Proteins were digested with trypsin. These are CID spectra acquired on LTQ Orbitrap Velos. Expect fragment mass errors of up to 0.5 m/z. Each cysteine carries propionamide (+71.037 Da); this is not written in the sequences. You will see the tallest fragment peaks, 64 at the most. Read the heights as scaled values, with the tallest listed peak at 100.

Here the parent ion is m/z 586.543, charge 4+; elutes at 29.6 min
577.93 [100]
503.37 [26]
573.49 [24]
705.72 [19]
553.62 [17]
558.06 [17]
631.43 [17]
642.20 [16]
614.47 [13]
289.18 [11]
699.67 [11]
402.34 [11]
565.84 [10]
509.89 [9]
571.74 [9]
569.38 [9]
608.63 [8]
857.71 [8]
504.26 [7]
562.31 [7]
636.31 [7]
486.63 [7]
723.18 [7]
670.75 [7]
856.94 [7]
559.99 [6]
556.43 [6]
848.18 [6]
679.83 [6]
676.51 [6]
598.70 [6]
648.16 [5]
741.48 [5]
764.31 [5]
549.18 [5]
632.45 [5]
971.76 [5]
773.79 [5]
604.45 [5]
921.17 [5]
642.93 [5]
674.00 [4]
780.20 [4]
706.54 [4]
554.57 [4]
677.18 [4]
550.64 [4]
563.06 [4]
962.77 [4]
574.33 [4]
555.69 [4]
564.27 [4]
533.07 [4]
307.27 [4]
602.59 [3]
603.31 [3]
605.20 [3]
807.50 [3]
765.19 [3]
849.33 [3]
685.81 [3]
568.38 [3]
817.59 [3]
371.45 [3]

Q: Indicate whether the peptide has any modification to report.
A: No, there is none to report.

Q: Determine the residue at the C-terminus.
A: R (arginine).

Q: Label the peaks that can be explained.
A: y(3) +GGR at 289.18 | y(4) +I at 402.34 | y(5) +T at 503.37 | y(6) +Q at 631.43 | y(8) +SV at 817.59 | y(20) 3+ at 705.72 | b(14) 3+ at 509.89 | b(16) 3+ +SV at 571.74 | y(6)-NH3 or b(17) 3+ at 614.47 | y(5) M+1 at 504.26 | y(6) M+1 at 632.45

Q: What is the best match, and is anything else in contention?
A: DNSSEKHTGVDKLDSVQTIGGR
Confidence: secure